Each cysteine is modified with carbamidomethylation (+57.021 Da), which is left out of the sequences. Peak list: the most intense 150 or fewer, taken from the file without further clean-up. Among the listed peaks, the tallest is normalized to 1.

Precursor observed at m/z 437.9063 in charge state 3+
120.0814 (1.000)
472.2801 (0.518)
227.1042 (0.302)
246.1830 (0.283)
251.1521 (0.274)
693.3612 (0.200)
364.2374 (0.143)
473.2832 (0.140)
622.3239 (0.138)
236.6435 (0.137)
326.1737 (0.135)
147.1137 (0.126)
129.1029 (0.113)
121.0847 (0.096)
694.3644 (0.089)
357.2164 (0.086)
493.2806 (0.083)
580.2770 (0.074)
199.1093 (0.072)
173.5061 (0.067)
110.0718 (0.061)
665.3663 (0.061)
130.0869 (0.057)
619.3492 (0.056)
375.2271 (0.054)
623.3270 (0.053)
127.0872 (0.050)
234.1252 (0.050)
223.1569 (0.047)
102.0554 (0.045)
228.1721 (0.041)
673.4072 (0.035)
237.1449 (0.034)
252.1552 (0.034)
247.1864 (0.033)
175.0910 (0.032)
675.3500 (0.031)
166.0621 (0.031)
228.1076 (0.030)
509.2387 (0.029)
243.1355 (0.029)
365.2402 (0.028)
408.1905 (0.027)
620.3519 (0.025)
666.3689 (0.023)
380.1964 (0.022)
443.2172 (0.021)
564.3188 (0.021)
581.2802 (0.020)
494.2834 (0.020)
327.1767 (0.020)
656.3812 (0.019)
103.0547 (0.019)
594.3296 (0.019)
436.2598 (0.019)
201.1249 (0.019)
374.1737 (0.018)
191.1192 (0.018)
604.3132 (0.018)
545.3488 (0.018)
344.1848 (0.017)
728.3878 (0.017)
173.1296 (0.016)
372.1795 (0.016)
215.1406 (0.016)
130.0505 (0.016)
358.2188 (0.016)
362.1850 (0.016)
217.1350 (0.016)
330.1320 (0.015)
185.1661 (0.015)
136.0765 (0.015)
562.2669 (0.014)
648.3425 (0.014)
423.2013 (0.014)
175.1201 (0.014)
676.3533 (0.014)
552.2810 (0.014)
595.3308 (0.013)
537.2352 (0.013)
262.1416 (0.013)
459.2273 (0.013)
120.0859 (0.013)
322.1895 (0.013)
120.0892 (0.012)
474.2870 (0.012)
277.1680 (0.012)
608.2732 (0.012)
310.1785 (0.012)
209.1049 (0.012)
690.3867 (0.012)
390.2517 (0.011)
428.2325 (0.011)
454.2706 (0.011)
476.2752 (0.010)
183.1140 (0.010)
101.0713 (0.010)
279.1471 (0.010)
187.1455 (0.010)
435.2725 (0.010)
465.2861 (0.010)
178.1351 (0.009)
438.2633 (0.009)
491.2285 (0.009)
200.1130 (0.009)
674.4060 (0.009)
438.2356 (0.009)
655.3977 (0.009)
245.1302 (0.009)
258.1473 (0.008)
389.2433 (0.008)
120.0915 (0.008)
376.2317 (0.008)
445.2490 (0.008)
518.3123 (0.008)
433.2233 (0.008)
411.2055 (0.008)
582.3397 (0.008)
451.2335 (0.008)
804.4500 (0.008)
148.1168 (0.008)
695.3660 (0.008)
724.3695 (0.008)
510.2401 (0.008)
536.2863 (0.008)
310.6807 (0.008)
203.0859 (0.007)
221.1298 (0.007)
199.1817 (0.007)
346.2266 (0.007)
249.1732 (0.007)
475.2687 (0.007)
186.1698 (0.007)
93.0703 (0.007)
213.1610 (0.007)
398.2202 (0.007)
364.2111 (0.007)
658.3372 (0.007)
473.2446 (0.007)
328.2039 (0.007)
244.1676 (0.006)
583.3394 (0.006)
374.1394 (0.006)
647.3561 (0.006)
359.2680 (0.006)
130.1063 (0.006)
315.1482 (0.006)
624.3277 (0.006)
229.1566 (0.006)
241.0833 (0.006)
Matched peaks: imm E at 102.0554; imm H at 110.0718; imm F at 120.0814; y1-H2O at 129.1029; y1-NH3 at 130.0869; y1-H2O M+1 at 130.1063; y1 at 147.1137; y1 M+1 at 148.1168; PE-CO internal at 199.1093; PE-CO internal M+1 at 200.1130; LE-CO internal at 215.1406; FP-CO internal at 217.1350; a2 at 223.1569; PE internal at 227.1042; PE internal M+1 at 228.1076; y2-H2O at 228.1721; y2-NH3 at 229.1566; y4(2+) at 236.6435; y4(2+) M+1 at 237.1449; LE internal at 243.1355; FP internal at 245.1302; y2 at 246.1830; y2 M+1 at 247.1864; b2 at 251.1521; b2 M+1 at 252.1552; y5(2+) at 310.1785; y5(2+) M+1 at 310.6807; PEV internal at 326.1737; PEV internal M+1 at 327.1767; EEA internal at 330.1320; b3-H2O at 346.2266; y3-H2O at 357.2164; y3-H2O M+1 at 358.2188; HLE-H2O internal at 362.1850; b3 at 364.2374; b3 M+1 at 365.2402; LEE internal at 372.1795; FPE internal at 374.1737; y3 at 375.2271; y3 M+1 at 376.2317; HLE internal at 380.1964; LEEA internal at 443.2172; y4-H2O at 454.2706; a4 at 465.2861; y4 at 472.2801; FPEV internal at 473.2446; y4 M+1 at 473.2832; y4 M+2 at 474.2870; b4-H2O at 475.2687; b4 at 493.2806; b4 M+1 at 494.2834; HLEE internal at 509.2387; HLEE internal M+1 at 510.2401; a5 at 594.3296; a5 M+1 at 595.3308; b5-H2O at 604.3132; y5 at 619.3492; y5 M+1 at 620.3519; b5 at 622.3239; b5 M+1 at 623.3270; b5 M+2 at 624.3277; a6 at 665.3663; a6 M+1 at 666.3689; b6-H2O at 675.3500; b6-H2O M+1 at 676.3533; y6 at 690.3867; b6 at 693.3612; b6 M+1 at 694.3644; b6 M+2 at 695.3660
Candidates, best first:
1) LHLEEAFPEVK (confidence 0.99)
Modified residues: none
Molecular formula: C61H94N14O18
Calculated mass: 1310.6871 Da
Error: +7.6 ppm
Intensity explained: 80%
Cleavages seen: 9 of 10
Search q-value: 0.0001
Protein match: Adenine phosphoribosyltransferase 1 (APT1, P49435)
Location: 49-59
Protein's organism: Saccharomyces cerevisiae
Observed mass: 1310.697 Da

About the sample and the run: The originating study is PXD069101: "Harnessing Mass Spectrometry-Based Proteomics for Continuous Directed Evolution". Origin (species): Saccharomyces cerevisiae. Sample details: method: nano C18 LC, Orbitrap Fusion DDA, label-free. Digestion of the proteins employed trypsin. Fragmented by HCD.